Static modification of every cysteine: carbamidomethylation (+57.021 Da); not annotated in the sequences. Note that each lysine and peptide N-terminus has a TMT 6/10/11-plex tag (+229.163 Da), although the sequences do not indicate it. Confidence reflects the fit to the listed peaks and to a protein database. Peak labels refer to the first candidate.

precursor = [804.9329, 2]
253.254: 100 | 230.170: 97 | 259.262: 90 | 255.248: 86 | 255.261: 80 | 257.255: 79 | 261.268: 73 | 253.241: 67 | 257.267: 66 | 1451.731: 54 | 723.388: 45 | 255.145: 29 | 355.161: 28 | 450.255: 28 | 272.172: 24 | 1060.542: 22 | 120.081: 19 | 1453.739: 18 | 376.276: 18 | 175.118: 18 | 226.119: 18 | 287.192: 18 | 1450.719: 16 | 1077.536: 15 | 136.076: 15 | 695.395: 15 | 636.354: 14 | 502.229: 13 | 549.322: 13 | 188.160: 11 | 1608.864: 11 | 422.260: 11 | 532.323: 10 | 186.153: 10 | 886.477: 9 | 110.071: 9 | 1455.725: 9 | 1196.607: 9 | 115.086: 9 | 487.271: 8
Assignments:
mz,ion
175.12,y1
272.17,y2
532.32,y4
886.48,y7
1060.54,y9
287.19,b1
450.26,b2
549.32,b3
636.35,b4
723.39,b5
1077.54,b8
255.15,y2-NH3
422.26,a2
695.40,a5
1608.86,precursor
355.16,int. PQE
502.23,int. PQEF
120.08,imm(F)
136.08,imm(Y)
230.17,intact tag
Top candidate: GYVSSPQEFIPR (prob. 99%)
Bond coverage: 8 of 11
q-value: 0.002
Protein: Vitellogenin (MGAL_10B083961, A0A8B6F3S5)
Protein positions: 740-751
Cleavage: one end was not made by the enzyme

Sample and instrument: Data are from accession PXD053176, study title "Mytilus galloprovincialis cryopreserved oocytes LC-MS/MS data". The sample is from Mytilus galloprovincialis. Sample details: material: oocytes; multiplexed conditions: seawater control, DMSO 1.5 M, ethylene glycol 1.5 M, each cryoprotectant with flash freezing or monitored slow freezing; fraction: 4. For digestion, trypsin was used. Instrument = LTQ Orbitrap Elite.